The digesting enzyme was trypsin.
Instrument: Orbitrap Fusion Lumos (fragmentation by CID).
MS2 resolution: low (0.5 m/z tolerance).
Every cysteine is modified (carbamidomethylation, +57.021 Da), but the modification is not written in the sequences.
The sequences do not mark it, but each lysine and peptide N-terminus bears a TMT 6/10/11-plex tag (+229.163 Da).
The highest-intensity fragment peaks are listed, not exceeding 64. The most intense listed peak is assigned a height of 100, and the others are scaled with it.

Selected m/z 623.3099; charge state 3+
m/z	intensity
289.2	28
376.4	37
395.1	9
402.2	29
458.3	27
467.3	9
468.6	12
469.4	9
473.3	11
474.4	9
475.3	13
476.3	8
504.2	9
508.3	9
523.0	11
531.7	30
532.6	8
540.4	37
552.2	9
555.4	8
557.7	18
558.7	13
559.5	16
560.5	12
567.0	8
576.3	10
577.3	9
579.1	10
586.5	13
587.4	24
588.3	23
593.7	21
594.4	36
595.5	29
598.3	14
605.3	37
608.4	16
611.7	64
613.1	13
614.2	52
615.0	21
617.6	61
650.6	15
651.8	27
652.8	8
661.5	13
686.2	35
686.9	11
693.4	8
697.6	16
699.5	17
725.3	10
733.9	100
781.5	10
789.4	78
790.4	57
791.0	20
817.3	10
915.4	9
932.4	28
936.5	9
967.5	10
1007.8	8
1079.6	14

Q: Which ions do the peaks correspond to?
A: 289.2 y2; 402.2 y3; 540.4 y8++; 555.4 b3; 598.3 a4; 608.4 b4-H2O; 617.6 p-H2O+++; 733.9 b10++; 781.5 b11-H2O++; 789.4 b5; 817.3 y6; 915.4 y7-NH3; 932.4 y7; 936.5 b6; 1079.6 y8

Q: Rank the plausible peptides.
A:
1. IDPAYFDDNWLNR [secure]

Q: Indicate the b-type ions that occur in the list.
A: b3, b5, b6 and b10.